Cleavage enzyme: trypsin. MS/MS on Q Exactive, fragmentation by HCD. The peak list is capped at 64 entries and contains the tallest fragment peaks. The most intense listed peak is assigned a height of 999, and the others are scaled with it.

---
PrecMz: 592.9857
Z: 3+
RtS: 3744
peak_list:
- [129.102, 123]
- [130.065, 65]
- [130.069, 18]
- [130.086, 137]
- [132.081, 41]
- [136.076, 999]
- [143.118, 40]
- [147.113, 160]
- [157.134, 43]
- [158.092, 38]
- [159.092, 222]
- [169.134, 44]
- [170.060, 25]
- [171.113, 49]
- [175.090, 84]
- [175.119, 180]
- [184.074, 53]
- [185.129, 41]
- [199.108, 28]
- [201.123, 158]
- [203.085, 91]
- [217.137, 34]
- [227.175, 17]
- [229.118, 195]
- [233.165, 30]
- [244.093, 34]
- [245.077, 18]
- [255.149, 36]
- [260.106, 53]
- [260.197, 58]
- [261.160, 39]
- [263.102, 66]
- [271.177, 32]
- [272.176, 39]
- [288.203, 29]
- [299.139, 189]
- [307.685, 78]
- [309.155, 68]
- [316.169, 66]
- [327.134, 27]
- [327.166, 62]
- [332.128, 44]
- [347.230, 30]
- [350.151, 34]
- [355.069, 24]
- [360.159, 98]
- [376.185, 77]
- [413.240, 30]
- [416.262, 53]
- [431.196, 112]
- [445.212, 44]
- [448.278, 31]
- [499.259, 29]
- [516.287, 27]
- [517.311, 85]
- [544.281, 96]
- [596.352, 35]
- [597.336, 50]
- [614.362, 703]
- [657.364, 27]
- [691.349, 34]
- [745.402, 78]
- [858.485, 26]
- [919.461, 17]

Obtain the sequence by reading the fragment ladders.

Neutral precursor mass: 1775.935 Da, from m/z 592.9857 at charge 3+.

y ions: C-terminus first, starting mass water plus a proton (19.018):
y1 175.119: +156.101 = R
y2 288.203: +113.084 = L/I
y3 416.262: +128.059 = Q
y4 517.311: +101.049 = T
y5 614.362: +97.051 = P
y6 745.402: +131.040 = M
y7 858.485: +113.083 = L/I
Going from the last y ion to the whole peptide (MH+): 918.46 = a gap (residues unknown)

Reading the b ions from the N-terminus, with a proton (1.007) as the start:
b2 229.118: +228.111 = a gap that fits D + L/I, or E + V, or M + P (order open)
b3 360.159: +131.041 = M
b4 431.196: +71.037 = A
b5 544.281: +113.085 = L/I
b6 657.364: +113.083 = L/I
b8 919.461: +262.097 = a gap that fits D + F, or M + M (order open)

From these steps alone: [228.111]MALL[262.097]LMPTQLR. Mass does not tell L from I, so L stands for either.

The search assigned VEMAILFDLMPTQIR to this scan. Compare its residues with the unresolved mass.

228.111: VE, 228.111 by calculation
262.097: FD, 262.095 by calculation
Calculated mass 1775.931 Da; observed 1775.935 Da.

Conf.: near certain
Peak annotations: 158.092: y1-NH3 | 175.119: y1 | 201.123: a2 | 229.118: b2 | 271.177: y2-NH3 | 288.203: y2 | 307.685: y5++ | 309.155: internal-PTQ-H2O | 316.169: internal-MAI | 327.166: internal-PTQ | 332.128: internal-EMA | 360.159: b3 | 376.185: internal-LFD | 416.262: y3 | 431.196: b4 | 445.212: internal-EMAI | 516.287: a5 | 517.311: y4 | 544.281: b5 | 596.352: y5-H2O | 597.336: y5-NH3 | 614.362: y5 | 657.364: b6 | 745.402: y6 | 858.485: y7 | 919.461: b8